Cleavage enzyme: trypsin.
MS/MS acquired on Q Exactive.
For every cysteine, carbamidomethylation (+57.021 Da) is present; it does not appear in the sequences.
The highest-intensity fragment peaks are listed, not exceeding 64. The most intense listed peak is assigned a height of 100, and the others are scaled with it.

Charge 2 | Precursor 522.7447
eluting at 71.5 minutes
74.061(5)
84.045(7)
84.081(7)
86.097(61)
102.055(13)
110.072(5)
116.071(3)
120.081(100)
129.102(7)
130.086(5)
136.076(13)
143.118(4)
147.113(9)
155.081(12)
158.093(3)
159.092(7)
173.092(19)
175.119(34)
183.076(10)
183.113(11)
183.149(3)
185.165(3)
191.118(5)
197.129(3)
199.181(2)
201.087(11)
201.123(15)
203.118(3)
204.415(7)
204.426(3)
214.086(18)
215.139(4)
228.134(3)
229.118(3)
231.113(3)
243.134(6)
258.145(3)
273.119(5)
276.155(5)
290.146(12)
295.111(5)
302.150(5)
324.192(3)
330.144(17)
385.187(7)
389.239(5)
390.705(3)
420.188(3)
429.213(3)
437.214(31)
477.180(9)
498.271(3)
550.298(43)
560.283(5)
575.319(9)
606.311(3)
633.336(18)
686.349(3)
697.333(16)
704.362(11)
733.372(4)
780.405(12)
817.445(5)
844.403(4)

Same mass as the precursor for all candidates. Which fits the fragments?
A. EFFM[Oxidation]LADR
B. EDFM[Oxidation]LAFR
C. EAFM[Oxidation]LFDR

Choice C, EAFM[Oxidation]LFDR. How many b and y ions does each candidate match? 2 for A, 1 for B and 7 for C.

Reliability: 0.99
Fragment ions:
  84.05 imm E-H2O
  86.10 imm L/I
  102.06 a(1)+
  120.08 imm F
  158.09 y(1)-NH3+
  173.09 a(2)+
  175.12 y(1)+
  183.08 b(2)-H2O+
  201.09 b(2)+
  273.12 y(2)-NH3+
  290.15 y(2)+
  295.11 FM[Oxidation] internal
  330.14 b(3)-H2O+
  420.19 y(3)-NH3+
  437.21 y(3)+
  477.18 b(4)-H2O+
  550.30 y(4)+
  633.34 y(5)-CH4SO+
  697.33 y(5)+
  780.41 y(6)-CH4SO+
  844.40 y(6)+